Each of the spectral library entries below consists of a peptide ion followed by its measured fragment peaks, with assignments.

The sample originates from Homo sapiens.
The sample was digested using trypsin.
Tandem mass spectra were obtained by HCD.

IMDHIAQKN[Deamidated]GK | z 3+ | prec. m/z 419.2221
101.072=0.06 Imm-Q
102.056=0.18
110.072=0.51 Imm-H
120.081=0.39
128.071=0.05
129.067=0.05
129.103=1.00 y1-H2O
130.051=0.05
130.087=0.41 y1-NH3
136.076=0.44
147.113=0.51 y1
155.082=0.05
156.078=0.05
159.077=0.05
169.134=0.24
186.123=0.05 y2-H2O
201.123=0.05
204.136=0.32 y2
213.088=0.05
217.138=0.16 a2
223.157=0.06
235.084=0.05
249.160=0.05
253.095=0.19 int DH
319.162=0.20 y3
366.178=0.07 int DHI
384.137=0.16 int MDH
412.892=0.05
448.752=0.09 y8++
469.225=0.05 a4
473.251=0.13
476.275=0.05
489.735=0.05
497.215=0.07 b4
506.266=0.06 y9++
551.252=0.05
562.779=0.07 y10-H2O++
568.245=0.05
571.782=0.21 y10++
646.357=0.08 y6
Match probability: 0.99